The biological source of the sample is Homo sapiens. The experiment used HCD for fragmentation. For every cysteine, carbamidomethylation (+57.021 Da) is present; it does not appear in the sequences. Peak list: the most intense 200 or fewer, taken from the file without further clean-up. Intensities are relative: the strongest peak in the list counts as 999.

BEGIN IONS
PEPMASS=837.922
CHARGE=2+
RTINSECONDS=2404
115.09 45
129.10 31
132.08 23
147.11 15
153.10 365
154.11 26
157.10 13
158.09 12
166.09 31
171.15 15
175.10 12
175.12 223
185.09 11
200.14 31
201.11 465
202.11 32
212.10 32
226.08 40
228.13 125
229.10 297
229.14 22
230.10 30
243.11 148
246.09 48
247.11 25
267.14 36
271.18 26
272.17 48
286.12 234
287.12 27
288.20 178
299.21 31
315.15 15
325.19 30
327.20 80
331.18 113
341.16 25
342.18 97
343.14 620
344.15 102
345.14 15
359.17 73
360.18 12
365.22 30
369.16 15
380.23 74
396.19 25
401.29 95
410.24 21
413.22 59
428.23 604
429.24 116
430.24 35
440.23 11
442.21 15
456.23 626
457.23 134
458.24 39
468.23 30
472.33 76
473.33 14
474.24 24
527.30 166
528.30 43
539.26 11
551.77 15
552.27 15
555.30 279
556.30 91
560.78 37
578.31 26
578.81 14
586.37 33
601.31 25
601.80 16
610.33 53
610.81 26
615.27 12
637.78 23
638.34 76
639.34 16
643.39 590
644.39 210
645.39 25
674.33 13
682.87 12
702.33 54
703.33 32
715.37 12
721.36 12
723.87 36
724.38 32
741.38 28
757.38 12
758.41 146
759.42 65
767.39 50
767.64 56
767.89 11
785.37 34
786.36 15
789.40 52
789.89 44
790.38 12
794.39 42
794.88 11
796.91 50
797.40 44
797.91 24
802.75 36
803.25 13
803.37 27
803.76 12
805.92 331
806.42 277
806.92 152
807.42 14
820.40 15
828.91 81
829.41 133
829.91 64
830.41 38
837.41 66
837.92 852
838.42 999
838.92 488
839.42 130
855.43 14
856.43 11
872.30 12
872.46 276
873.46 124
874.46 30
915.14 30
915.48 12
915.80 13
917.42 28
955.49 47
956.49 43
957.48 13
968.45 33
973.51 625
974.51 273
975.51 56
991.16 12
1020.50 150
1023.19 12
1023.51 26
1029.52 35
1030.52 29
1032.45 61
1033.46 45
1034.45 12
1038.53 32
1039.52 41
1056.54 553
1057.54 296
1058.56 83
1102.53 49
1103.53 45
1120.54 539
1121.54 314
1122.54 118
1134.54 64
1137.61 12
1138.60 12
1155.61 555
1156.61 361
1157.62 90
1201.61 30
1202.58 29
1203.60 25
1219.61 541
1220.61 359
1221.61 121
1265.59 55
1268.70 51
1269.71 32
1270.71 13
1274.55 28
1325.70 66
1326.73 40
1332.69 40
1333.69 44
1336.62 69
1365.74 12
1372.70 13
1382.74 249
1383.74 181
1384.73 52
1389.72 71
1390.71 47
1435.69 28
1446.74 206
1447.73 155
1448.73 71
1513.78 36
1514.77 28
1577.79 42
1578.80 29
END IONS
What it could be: {"PMGGIVM[Oxidation]TNDGNAILR": "99%"}
Formula: C69H119N21O23S2; Taxon: Homo sapiens; Precursor neutral mass: 1673.829 Da; Residues whose order the peaks leave open: none
Peaks accounted for: 158.09: y1-NH3; 175.12: y1; 201.11: a2; 202.11: a2+i; 228.13: GGI internal; 229.10: b2; 229.14: GGI internal+i; 230.10: b2+i; 243.11: GNA internal; 246.09: MGG internal; 247.11: VM[Oxidation] internal; 271.18: y2-NH3; 286.12: b3; 287.12: b3+i; 288.20: y2; 315.15: a4; 327.20: GGIV internal; 343.14: b4; 344.15: b4+i; 359.17: MGGI internal; 360.18: MGGI internal+i; 401.29: y3; 428.23: a5; 429.24: a5+i; 430.24: a5+2i; 456.23: b5; 457.23: b5+i; 458.24: b5+2i; 472.33: y4; 473.33: y4+i; 527.30: a6; 528.30: a6+i; 551.77: y10-H2O(2+); 552.27: y10-H2O(2+)+i; 555.30: b6; 556.30: b6+i; 560.78: y10(2+); 586.37: y5; 601.31: y11-H2O(2+); 601.80: y11-NH3(2+); 638.34: b7-CH4SO; 639.34: b7-CH4SO+i; 643.39: y6; 644.39: y6+i; 645.39: y6+2i; 674.33: a7; 702.33: b7; 703.33: b7+i; 723.87: y14(2+); 724.38: y14(2+)+i; 741.38: y7-NH3; 758.41: y7; 759.42: y7+i; 785.37: b8-H2O; 803.37: b8; 805.92: parent-CH4SO(2+); 806.42: parent-CH4SO(2+)+i; 806.92: parent-CH4SO(2+)+2i; 807.42: parent-CH4SO(2+)+3i; 828.91: parent-H2O(2+); 829.41: parent-NH3(2+); 829.91: parent-NH3(2+)+i; 830.41: parent-NH3(2+)+2i; 837.92: parent(2+); 838.42: parent(2+)+i; 838.92: parent(2+)+2i; 839.42: parent(2+)+3i; 855.43: y8-NH3; 856.43: y8-NH3+i; 872.46: y8; 873.46: y8+i; 874.46: y8+2i; 917.42: b9; 968.45: b10-CH4SO; 973.51: y9; 974.51: y9+i; 975.51: y9+2i; 1032.45: b10; 1033.46: b10+i; 1056.54: y10-CH4SO; 1057.54: y10-CH4SO+i; 1058.56: y10-CH4SO+2i; 1102.53: y10-H2O; 1103.53: y10-H2O+i; 1120.54: y10; 1121.54: y10+i; 1122.54: y10+2i; 1155.61: y11-CH4SO; 1156.61: y11-CH4SO+i; 1157.62: y11-CH4SO+2i; 1201.61: y11-H2O; 1202.58: y11-NH3; 1219.61: y11; 1220.61: y11+i; 1221.61: y11+2i; 1268.70: y12-CH4SO; 1269.71: y12-CH4SO+i; 1270.71: y12-CH4SO+2i; 1274.55: b13; 1332.69: y12; 1333.69: y12+i; 1382.74: y14-CH4SO; 1383.74: y14-CH4SO+i; 1389.72: y13; 1390.71: y13+i; 1446.74: y14; 1447.73: y14+i; 1448.73: y14+2i; 1513.78: y15-CH4SO; 1514.77: y15-CH4SO+i; 1577.79: y15; 1578.80: y15+i